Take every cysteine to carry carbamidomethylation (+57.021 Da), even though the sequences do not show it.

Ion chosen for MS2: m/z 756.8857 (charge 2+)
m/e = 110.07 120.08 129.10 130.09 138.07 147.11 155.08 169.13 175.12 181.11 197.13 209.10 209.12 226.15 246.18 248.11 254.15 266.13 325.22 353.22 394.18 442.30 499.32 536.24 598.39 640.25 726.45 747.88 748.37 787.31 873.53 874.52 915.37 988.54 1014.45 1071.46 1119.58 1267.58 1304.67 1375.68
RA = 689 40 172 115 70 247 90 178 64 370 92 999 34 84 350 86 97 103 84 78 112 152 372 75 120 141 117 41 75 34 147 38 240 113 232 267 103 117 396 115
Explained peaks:
147.11 y1+ +K
246.18 y2+ +V
442.30 y4+ +PV
499.32 y5+ +G
598.39 y6+ +V
726.45 y8+ +GA
873.53 y9+ +F
988.54 y10+ +D
1119.58 y11+ +M
1304.67 y13+ +GQ
1375.68 y14+ +A
209.10 b2+ +HA
266.13 b3+ +G
394.18 b4+ +Q
640.25 b6+ +MD
787.31 b7+ +F
915.37 b9+ +GA
1014.45 b10+ +V
1071.46 b11+ +G
536.24 b11++
1267.58 b13+ +PV
129.10 y1-H2O+
130.09 y1-NH3+
248.11 b3-H2O+
181.11 a2+
747.88 prec-H2O++
748.37 prec-NH3++
155.08 int GP
169.13 int PV-CO
197.13 int PV
254.15 int VGP
353.22 int VGPV
110.07 H immonium
120.08 F immonium
First choice: HAGQMDFGAVGPVVK
Assignment confidence: confident
Lower-ranked matches: nothing close
Modifications: none | Elemental formula: C67H105N19O19S | Precursor mass error: +0.9 ppm | Matched intensity: 95% | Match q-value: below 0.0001 | Protein match: GatB/Yqey domain protein (Pden_2164, A1B412) | Position in protein: 135-149 | Protein's organism: Paracoccus denitrificans | Neutral mass: 1511.757 Da

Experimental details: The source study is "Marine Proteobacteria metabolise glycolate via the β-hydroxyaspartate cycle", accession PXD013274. The material is from Paracoccus denitrificans PD1222. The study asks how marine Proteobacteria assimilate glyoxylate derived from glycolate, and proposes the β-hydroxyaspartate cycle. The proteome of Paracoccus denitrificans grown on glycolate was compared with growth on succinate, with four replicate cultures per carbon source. Recorded for this sample: strain: PD1222; material: cells; time: mid-exponential phase; extract: SDS lysate, tryptic peptides (SP3). Proteolysis was carried out with trypsin. Spectra were acquired on Q Exactive.